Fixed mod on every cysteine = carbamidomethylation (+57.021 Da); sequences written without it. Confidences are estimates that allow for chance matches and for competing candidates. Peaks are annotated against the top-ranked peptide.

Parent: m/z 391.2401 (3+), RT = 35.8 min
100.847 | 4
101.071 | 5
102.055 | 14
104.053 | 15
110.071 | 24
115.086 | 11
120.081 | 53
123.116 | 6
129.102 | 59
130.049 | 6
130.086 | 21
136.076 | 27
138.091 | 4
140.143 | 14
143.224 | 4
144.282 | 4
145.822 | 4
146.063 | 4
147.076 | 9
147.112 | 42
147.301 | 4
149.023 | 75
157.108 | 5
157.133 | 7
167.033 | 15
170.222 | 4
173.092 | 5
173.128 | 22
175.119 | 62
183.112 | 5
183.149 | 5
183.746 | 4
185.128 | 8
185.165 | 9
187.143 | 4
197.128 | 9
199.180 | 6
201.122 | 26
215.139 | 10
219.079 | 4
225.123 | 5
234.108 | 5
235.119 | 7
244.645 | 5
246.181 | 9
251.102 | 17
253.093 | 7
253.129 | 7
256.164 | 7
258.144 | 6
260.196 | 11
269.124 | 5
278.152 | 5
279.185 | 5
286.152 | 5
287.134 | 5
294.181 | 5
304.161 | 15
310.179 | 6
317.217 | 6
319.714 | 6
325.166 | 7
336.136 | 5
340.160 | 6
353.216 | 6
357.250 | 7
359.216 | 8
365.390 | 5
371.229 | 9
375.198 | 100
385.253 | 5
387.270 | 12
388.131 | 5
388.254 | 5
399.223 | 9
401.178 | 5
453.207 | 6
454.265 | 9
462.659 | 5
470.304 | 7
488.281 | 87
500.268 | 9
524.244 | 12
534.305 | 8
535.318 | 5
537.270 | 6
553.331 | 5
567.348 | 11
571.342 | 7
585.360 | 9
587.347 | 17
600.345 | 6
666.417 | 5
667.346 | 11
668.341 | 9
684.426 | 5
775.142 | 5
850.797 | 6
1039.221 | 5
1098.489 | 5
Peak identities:
ion	m/z
y(3)	375.198
y(4)	488.281
y(1)	175.119
y(5)	587.347
y(2)	304.161
E immonium	102.055
b(5)-H2O	567.348
b(3)	371.229
b(5)	585.360
b(3)-H2O	353.216
y(5) 2+	294.181
b(6)-H2O	666.417
y(2)-NH3	287.134
b(6)	684.426
y(1)-H2O	157.108
y(2)-H2O	286.152
y(4) 2+	244.645
Peptide call: IKELTVLAER (confidence 0.99)
Molecular formula: C52H94N14O16
Precursor error: +1.1 ppm
Explained intensity: 30%
Backbone bonds with an ion: 6 of 9
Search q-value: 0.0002

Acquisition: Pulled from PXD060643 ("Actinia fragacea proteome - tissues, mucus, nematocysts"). Biological source: Actinia fragacea. The proteins had been digested by trypsin. Analysis was carried out on Q Exactive HF.